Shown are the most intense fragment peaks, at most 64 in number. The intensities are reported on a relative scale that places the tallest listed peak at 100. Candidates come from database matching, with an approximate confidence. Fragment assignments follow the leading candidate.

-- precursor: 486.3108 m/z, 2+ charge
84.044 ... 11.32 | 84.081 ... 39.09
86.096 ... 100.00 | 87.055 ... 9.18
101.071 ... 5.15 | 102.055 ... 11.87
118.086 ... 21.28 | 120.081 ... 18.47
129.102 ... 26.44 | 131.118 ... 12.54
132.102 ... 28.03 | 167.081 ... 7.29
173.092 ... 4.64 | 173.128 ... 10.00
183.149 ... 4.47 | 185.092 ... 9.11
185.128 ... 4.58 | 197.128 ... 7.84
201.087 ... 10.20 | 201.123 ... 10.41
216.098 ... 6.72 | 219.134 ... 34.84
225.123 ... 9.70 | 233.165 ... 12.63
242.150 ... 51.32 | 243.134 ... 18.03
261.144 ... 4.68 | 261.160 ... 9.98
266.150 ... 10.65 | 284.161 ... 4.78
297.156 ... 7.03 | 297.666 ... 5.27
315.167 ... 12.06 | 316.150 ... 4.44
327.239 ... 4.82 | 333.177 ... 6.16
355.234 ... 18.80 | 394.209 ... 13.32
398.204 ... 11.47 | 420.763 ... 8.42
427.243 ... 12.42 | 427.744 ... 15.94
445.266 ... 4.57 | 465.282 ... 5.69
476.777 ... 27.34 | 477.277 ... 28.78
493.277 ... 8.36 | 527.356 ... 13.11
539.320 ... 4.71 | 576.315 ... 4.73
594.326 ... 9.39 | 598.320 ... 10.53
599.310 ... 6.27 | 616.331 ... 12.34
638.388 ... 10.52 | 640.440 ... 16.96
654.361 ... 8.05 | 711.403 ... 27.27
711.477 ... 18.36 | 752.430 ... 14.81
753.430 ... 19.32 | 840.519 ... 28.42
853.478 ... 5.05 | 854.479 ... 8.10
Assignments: 84.044 immonium E-H2O, 84.081 immonium K-NH3, 86.096 immonium L/I, 102.055 immonium E, 132.102 y1, 243.134 y2-H2O, 261.144 y2, 327.239 b3, 420.763 b8 2+, 445.266 y4, 527.356 b5, 640.440 b6, 711.477 b7, 840.519 b8
Proposed sequence: KVVSIIAEL - highly likely
Formula: C45H82N10O13
Monoisotopic mass: 970.6063 Da
Mass error: +0.8 ppm
Share of listed intensity explained: 33%
Backbone bonds with an ion: 5 of 8
Protein: Unconventional myosin-Id (MYO1D, O94832)
Residues: 295-303
Protein's organism: Homo sapiens
Measured neutral mass: 970.607 Da
Further peaks fit a co-eluting peptide: FLPPAQVTV, charge 2, m/z 486.28; its peaks: 118.086 y1, 219.134 y2, 261.160 b2, 654.361 b6, 711.403 y7, 753.430 b7, 854.479 b8

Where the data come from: organism=Homo sapiens. Experimental condition: run type: fraction series; strain: SK-N-MC expressing HLA-A*02:01; material: cells; health: Ewing sarcoma; treatment: interferon gamma; dose: 100 IU/mL; time: 24 h; extract: HLA class I peptides (bb7.2 immunoprecipitation); fraction: 10. No enzymatic digestion preceded the measurement of these peptides. Instrument and fragmentation method: Orbitrap Fusion, HCD.